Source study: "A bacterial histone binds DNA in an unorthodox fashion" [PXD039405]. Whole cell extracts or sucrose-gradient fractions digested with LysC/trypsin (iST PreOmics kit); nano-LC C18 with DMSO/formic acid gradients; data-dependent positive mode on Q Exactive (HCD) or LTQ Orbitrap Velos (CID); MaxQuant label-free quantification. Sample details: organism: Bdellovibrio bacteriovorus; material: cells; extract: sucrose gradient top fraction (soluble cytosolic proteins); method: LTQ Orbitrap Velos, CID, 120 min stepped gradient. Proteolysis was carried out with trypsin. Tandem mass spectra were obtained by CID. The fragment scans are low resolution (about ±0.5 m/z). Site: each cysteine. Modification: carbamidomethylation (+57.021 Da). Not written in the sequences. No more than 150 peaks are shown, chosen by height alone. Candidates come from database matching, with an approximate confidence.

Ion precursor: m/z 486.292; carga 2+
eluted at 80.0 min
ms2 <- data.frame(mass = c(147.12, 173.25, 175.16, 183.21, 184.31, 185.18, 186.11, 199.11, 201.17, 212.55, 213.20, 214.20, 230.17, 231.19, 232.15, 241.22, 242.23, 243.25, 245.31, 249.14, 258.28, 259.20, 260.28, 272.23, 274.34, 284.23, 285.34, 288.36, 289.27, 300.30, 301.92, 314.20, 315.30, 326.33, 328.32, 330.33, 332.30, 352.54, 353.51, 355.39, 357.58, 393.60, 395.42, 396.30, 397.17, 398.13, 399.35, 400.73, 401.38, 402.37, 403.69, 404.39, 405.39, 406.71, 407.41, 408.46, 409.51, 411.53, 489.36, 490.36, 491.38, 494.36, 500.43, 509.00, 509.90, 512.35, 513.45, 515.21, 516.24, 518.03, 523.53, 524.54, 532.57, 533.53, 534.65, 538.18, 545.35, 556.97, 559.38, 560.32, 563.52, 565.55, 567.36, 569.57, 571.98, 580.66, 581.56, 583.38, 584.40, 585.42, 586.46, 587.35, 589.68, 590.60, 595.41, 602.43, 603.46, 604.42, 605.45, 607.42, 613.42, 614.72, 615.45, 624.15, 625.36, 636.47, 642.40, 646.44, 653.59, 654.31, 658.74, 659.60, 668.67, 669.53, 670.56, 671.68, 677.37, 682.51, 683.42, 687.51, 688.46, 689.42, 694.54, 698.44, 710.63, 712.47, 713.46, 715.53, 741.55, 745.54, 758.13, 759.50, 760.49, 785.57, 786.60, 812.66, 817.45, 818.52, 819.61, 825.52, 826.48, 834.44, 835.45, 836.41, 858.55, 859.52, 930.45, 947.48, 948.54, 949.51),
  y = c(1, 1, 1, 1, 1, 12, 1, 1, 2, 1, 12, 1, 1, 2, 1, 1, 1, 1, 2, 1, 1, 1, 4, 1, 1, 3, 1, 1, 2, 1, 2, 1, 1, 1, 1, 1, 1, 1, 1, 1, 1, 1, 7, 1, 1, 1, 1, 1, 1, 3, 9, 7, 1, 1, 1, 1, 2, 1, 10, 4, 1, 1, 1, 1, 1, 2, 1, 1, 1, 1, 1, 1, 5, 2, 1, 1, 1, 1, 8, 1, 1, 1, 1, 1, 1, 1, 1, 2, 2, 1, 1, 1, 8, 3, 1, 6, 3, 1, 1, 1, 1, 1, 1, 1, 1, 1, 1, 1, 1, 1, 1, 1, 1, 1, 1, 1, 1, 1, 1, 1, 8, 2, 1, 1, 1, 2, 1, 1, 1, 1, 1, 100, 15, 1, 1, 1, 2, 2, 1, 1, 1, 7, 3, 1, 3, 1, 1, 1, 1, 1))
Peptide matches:
1) LVAEVAELK (99%)
Modifications: none; Formula: C44H78N10O14; Backbone bonds with an ion: 5 of 8; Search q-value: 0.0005; Protein match: Translation initiation factor IF-2 (infB, Q6MMS6); Location: 631-639; Species: Bdellovibrio bacteriovorus; Stretches of unproven order: V5-E7, L8-K9
Explained peaks: 759.50 is y7; 760.49 is y7 13C; 213.20 is b2; 185.18 is a2; 688.46 is y6; 559.38 is y5; 395.42 is b4-H2O; 260.28 is y2; 858.55 is y8; 284.23 is b3; 689.42 is y6 13C; 396.30 is b4-H2O 13C; 560.32 is y5 13C; 859.52 is y8 13C